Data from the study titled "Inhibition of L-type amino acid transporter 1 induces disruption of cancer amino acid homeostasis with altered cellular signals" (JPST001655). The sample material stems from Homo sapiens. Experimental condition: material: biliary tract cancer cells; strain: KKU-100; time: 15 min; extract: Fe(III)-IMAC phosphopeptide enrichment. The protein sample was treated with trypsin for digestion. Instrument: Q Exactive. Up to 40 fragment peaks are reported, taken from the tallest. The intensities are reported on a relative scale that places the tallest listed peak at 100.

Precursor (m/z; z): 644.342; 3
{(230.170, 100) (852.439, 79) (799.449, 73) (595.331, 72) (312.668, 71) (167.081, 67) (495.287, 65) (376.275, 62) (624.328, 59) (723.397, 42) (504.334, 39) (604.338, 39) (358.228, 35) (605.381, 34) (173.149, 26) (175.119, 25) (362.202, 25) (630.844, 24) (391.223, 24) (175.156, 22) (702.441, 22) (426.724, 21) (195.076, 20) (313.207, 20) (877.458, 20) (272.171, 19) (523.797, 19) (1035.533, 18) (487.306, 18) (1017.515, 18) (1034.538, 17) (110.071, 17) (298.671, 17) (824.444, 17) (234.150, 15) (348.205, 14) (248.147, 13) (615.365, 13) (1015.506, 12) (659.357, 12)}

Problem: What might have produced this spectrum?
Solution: [TMT6plex]-QHEVEIPS[Phospho]PTQK[TMT6plex], 0.99

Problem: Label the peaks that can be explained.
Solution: 110.071: imm. H | 230.170: whole tag | 248.147: b2++ | 312.668: b3++ | 358.228: b1 | 362.202: b4++ | 376.275: y1 | 426.724: b5++ | 487.306: y2-NH3 | 495.287: b2 | 504.334: y2 | 605.381: y3 | 624.328: b3 | 723.397: b4 | 824.444: a5 | 852.439: b5